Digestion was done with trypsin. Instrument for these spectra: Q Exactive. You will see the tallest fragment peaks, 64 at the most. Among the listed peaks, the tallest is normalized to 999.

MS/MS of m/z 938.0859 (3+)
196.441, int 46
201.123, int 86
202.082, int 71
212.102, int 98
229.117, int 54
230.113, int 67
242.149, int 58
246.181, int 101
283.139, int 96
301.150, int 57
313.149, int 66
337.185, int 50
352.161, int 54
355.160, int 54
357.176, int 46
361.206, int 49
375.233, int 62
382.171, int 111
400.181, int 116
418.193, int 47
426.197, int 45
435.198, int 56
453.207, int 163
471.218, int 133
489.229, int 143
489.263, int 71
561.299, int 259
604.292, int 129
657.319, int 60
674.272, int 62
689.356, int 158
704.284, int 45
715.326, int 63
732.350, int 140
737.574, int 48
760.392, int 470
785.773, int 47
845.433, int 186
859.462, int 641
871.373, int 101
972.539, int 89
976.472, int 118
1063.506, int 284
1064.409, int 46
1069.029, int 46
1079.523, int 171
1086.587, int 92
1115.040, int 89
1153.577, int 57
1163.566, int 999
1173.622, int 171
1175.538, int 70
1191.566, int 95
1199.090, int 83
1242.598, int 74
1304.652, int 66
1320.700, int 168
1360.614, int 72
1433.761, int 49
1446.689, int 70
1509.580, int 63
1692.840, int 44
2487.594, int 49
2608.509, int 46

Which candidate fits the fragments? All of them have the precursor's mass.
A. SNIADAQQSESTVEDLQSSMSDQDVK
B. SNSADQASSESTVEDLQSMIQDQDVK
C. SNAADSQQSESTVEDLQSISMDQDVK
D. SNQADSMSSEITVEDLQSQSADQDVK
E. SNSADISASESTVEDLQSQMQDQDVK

The answer is SNSADQASSESTVEDLQSMIQDQDVK, option B.

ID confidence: 0.99
Peak annotations:
202.082  b2
246.181  y2
361.206  y3
489.263  y4
604.292  y5
674.272  b7
715.326  y6-NH3
732.350  y6
845.433  y7
976.472  y8
1063.506  y9
1064.409  b11
1191.566  y10
1304.652  y11